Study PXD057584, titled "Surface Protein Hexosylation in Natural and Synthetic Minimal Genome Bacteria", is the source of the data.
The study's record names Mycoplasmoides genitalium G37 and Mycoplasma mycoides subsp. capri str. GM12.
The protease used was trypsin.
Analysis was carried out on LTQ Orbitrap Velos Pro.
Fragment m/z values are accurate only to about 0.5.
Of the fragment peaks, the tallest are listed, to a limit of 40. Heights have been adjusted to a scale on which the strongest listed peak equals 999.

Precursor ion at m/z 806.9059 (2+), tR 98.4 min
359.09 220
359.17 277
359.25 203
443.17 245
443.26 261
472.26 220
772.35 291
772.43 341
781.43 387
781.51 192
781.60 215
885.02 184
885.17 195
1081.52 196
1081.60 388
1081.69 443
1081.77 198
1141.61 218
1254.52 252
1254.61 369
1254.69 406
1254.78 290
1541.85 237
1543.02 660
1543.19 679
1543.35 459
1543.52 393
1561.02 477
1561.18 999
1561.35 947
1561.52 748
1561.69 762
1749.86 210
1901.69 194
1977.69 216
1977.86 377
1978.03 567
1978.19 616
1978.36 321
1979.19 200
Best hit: TGEMIYFADIIPSR [0.60] / something else [0.40]
Observed mass: 1611.797 Da
Assigned peaks: 359.17 (y3) | 472.26 (y4) | 1081.69 (y9) | 1141.61 (b10) | 1254.69 (b11)